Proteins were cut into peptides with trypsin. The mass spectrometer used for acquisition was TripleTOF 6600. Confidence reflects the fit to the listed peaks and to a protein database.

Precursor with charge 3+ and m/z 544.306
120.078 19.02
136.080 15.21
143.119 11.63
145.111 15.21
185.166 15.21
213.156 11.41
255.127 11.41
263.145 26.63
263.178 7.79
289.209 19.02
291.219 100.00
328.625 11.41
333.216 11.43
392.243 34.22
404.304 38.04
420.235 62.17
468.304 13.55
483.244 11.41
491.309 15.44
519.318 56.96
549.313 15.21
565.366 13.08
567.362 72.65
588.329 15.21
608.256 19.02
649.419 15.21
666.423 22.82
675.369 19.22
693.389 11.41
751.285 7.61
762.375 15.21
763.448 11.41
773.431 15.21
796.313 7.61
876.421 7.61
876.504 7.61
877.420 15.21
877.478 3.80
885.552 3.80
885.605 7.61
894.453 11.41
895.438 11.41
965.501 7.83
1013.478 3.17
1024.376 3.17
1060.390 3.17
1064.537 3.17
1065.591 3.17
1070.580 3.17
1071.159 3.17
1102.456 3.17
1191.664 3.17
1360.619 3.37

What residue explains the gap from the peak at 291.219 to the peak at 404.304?
The separation is 113.085, consistent with leucine or isoleucine (L/I) at residue mass 113.084.

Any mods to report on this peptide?
Yes, specifically an iTRAQ 4-plex tag on the N-terminus and an iTRAQ 4-plex tag on K13.

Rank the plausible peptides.
[+144.1021]-AGFVSSSNAVYIK[+144.1021], confident, 99%

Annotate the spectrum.
120.078 = Imm-F, 291.219 = y1, 392.243 = a3, 404.304 = y2, 420.235 = b3, 567.362 = y3, 588.329 = b5-H2O, 666.423 = y4, 675.369 = b6-H2O, 876.421 = b8-H2O, 877.420 = b8-NH3, 894.453 = b8, 1064.537 = b10

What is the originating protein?
Germin-like protein (COLO4_30755, A0A1R3H6Z9), residues 119 to 131.

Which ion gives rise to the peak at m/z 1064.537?
m/z 1064.537 is b10: the first 10 residues (AGFVSSSNAV), charge 1+.